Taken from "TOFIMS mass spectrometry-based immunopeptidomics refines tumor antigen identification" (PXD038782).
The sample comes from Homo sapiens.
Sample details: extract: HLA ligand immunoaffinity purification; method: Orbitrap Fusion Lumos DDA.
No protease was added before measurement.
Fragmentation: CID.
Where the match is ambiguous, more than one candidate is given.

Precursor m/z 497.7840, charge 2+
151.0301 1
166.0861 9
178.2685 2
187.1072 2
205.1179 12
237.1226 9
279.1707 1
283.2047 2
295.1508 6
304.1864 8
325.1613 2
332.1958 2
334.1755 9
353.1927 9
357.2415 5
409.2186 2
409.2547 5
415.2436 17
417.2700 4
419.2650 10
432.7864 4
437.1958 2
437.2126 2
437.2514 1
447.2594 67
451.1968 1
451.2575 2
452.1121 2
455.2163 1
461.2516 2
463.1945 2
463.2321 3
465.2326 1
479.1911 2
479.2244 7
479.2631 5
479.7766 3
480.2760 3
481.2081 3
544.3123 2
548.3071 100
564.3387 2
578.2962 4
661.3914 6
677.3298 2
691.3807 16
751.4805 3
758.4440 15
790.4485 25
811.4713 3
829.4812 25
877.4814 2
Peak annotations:
166.0861: y1
237.1226: y2
332.1958: y3-H2O
334.1755: b3
419.2650: a4
447.2594: b4
451.2575: y4
544.3123: b5
548.3071: y5
661.3914: y6
758.4440: b7
811.4713: b8-H2O
829.4812: b8
877.4814: y8-H2O
Top candidate: VYALPTIAF (secure)
Mods: none
Molecular formula: C50H75N9O12
Error: -0.1 ppm
Matched intensity: 60%
Protein match: Sodium-coupled neutral amino acid symporter 1 (SLC38A1, Q9H2H9)
Taxon: Homo sapiens